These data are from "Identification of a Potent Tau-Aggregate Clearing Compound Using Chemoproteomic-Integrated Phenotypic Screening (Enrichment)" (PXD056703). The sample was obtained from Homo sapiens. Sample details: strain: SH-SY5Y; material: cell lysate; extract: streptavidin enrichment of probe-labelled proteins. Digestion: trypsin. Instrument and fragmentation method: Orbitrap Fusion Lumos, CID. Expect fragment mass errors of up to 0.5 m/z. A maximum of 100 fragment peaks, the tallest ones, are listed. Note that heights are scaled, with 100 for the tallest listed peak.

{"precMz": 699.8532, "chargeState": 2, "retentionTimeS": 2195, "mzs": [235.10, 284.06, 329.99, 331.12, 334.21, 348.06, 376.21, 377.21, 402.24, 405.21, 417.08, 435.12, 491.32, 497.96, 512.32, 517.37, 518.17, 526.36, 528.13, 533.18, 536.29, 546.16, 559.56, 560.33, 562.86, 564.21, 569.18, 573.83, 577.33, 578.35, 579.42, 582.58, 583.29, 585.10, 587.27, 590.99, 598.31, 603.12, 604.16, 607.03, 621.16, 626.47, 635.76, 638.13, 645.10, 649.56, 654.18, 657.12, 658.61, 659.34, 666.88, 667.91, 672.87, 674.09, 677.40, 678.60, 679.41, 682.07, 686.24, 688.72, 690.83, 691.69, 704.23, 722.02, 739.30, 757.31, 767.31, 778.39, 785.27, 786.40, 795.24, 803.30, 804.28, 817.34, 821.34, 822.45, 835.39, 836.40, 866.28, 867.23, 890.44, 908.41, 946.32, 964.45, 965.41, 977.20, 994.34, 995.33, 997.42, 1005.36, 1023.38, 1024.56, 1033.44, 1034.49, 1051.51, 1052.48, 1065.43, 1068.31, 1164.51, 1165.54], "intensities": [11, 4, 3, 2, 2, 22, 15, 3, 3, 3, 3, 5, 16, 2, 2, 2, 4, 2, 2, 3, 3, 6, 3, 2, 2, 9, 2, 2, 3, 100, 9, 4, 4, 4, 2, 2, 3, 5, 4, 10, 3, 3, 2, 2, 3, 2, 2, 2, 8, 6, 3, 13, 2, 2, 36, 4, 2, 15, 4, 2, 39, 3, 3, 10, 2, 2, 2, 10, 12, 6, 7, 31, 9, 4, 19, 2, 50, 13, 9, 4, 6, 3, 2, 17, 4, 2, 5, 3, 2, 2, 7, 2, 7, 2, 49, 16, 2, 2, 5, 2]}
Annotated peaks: 376.21 y1 +K[+229.1629], 491.32 y2 +D, 578.35 y3 +S, 677.40 y4 +V, 778.39 y5 +T, 835.39 y6 +G, 964.45 y7 +E, 1051.51 y8 +S, 1164.51 y9 +I, 235.10 b2 +M[+15.9949]S, 348.06 b3 +I, 435.12 b4 +S, 564.21 b5 +E, 621.16 b6 +G, 821.34 b8 +TV, 908.41 b9 +S, 1023.38 b10 +D, 659.34 y4-H2O, 817.34 y6-H2O, 1033.44 y8-H2O, 417.08 b4-H2O, 546.16 b5-H2O, 603.12 b6-H2O, 704.23 b7-H2O, 803.30 b8-H2O, 890.44 b9-H2O, 1005.36 b10-H2O, 690.83 precursor-H2O++, 377.21 y1 iso1, 579.42 y3 iso1, 804.28 b8-H2O iso1, 822.45 b8 iso1, 836.40 y6 iso1, 965.41 y7 iso1, 1024.56 b10 iso1, 1052.48 y8 iso1, 1165.54 y9 iso1
Best candidate: M[+15.9949]SISEGTVSDK[+229.1629]
How sure: 99%
PTMs: oxidation on M1 and a TMT 6/10/11-plex tag on K11
Formula: C54[13C]4H100N13[15N]O23S
Theoretical neutral mass: 1397.6911 Da
Error: +0.5 ppm
Share of listed intensity explained: 70%
Bond coverage: 9 of 10
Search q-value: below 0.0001
Protein: Microtubule-associated protein 1B (MAP1B, P46821)
Taxon: Homo sapiens
Measured neutral mass: 1397.692 Da
Order not shown by the fragments: M1-S2